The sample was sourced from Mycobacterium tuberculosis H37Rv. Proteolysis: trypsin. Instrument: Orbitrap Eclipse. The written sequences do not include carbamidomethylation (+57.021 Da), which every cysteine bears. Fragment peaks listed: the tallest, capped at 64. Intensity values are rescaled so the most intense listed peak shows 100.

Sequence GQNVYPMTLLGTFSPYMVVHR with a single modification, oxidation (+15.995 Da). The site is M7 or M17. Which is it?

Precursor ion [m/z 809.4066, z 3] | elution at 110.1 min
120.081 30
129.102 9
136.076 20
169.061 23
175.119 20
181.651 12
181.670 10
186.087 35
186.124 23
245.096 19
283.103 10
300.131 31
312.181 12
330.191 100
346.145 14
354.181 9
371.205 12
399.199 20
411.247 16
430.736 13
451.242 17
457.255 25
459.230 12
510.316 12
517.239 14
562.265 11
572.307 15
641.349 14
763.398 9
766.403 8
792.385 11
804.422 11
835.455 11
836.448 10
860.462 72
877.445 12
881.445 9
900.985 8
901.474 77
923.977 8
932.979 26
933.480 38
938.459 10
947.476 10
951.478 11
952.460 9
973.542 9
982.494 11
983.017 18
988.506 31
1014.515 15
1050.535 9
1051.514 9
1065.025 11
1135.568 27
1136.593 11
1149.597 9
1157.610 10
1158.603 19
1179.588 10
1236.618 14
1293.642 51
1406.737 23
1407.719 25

Looking at y7 at 901.474, y8 at 988.506 and y11 at 1293.642, the match is with M7, not with M17. The peptide is GQNVYPM(+15.99)TLLGTFSPYMVVHR, with the modification on M7.

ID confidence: high
Fragment matches: {"immonium F": 120.081, "immonium Y": 136.076, "b2-NH3": 169.061, "y1": 175.119, "b2": 186.087, "PM(+15.99) internal": 245.096, "b3-NH3": 283.103, "b3": 300.131, "y2": 312.181, "PM(+15.99)T internal": 346.145, "a4": 371.205, "b4": 399.199, "y3": 411.247, "y7^2+": 451.242, "PM(+15.99)TL internal": 459.230, "y4": 510.316, "b5": 562.265, "y5": 641.349, "y6": 804.422, "y16-CH4SO^2+": 900.985, "y7": 901.474, "y16-H2O^2+": 923.977, "y16^2+": 932.979, "y16^2+ isotope": 933.480, "y8": 988.506, "y17^2+": 1014.515, "y9": 1135.568, "y10": 1236.618, "y11": 1293.642, "y12": 1406.737}